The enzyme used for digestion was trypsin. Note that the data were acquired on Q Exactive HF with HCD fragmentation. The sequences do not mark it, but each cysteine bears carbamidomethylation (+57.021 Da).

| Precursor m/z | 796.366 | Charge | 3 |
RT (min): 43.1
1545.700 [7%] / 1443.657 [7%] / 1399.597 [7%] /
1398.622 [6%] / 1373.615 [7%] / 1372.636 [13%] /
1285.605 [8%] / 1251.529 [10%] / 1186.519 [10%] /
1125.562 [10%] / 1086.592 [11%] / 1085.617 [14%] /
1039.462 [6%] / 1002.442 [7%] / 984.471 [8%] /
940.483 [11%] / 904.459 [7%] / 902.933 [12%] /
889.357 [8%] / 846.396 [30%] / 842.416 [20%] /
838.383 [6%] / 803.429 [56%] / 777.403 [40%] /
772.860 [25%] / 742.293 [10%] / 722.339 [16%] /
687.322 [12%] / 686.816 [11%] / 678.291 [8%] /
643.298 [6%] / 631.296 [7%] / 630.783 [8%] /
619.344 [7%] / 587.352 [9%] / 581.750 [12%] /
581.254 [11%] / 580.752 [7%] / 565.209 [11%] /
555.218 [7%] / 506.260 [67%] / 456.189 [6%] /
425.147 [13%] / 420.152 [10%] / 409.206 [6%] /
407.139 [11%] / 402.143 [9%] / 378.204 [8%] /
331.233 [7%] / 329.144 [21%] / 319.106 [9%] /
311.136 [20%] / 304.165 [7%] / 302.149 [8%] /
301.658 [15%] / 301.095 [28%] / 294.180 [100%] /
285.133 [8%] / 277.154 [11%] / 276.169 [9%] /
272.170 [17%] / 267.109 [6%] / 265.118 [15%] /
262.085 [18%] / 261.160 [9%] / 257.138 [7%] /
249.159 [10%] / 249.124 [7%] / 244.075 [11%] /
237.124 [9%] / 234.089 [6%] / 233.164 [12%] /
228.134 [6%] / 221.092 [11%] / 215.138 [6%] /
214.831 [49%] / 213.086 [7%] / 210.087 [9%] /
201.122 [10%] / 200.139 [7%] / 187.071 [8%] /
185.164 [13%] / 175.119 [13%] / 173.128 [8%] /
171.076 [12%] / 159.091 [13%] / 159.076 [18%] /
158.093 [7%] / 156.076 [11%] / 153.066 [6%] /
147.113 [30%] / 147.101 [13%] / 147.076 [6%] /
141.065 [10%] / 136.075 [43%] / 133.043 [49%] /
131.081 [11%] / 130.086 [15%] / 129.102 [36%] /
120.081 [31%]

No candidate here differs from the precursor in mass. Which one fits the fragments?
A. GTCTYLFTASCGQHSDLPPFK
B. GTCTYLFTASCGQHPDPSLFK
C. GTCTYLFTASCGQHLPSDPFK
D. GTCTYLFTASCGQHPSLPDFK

Candidate D.

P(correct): 99%
Identified fragments: 294.180 y2 | 506.260 y4 | 803.429 y7 | 133.043 immonium C(cam) | 136.075 immonium Y | 129.102 y1-H2O | 120.081 immonium F | 846.396 y15++ | 147.113 y1 | 301.095 b3-H2O | 772.860 y14++ | 262.085 int TC | 159.076 b2 | 722.339 y13++ | 265.118 int TY | 301.658 y5-NH3++ | 130.086 y1-NH3 | 425.147 int CTY | 1372.636 y12 | 233.164 int LF-CO | 687.322 y12++ iso1 | 902.933 y16++ | 940.483 y8 | 686.816 y12++ | 407.139 int CTY-H2O | 244.075 int TC-H2O | 131.081 a2 | 565.209 b5-H2O | 277.154 y2-NH3 | 420.152 b4 | 141.065 b2-H2O | 1125.562 y10 | 201.122 int SL | 402.143 b4-H2O | 276.169 y2-H2O | 237.124 int TY-CO | 261.160 int LF | 319.106 b3 | 378.204 int TYL | 678.291 b6-H2O | 984.471 y17++ | 1285.605 y11 | 173.128 int SL-CO | 213.086 int PD | 1443.657 y13 | 249.124 int FT | 619.344 y5 | 409.206 y3 | 643.298 y11++ | 234.089 int TC-CO